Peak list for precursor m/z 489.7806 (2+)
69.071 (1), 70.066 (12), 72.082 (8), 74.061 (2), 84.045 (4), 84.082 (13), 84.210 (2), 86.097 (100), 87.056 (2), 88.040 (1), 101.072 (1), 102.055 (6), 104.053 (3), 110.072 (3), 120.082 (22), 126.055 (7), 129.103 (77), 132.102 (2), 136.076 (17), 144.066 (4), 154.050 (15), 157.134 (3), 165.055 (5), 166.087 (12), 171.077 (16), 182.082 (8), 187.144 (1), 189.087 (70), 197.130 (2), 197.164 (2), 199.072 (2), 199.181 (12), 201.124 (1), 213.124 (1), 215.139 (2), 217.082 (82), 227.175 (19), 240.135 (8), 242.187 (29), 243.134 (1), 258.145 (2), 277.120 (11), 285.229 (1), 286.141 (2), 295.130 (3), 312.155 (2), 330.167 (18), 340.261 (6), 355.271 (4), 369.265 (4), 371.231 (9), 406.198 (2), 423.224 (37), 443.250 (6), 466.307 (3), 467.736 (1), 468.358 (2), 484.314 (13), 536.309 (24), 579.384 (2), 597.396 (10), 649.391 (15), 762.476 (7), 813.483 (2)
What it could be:
1. SEILLKEF [high]
Mods: none
Formula: C46H75N9O14
Theoretical neutral mass: 977.5433 Da
Error: +3.4 ppm
Bond coverage: 6 of 7
Protein: Prolyl 3-hydroxylase OGFOD1 (OGFOD1, Q8N543)
Protein positions: 291-298
Measured neutral mass: 977.547 Da
Annotation:
166.087: y1
295.130: y2
423.224: y3
536.309: y4
649.391: y5
762.476: y6
217.082: b2
330.167: b3
443.250: b4
813.483: b7
277.120: y2-H2O
406.198: y3-NH3
199.072: b2-H2O
312.155: b3-H2O
189.087: a2
199.181: internal-IL-CO
215.139: internal-EI-CO
227.175: internal-IL
240.135: internal-KE-H2O
242.187: internal-LK
243.134: internal-EI
258.145: internal-KE
340.261: internal-ILL
355.271: internal-LLK
371.231: internal-LKE
468.358: internal-ILLK
484.314: internal-LLKE
84.045: imm. E-H2O
84.082: imm. K-NH3
86.097: imm. L/I
102.055: imm. E
120.082: imm. F

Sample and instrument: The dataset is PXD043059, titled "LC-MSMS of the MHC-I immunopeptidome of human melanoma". The sample was prepared from Homo sapiens. Experimental condition: extract: MHC class I immunoprecipitated peptides. No protease was added before measurement. The measurements were made on orbitrap.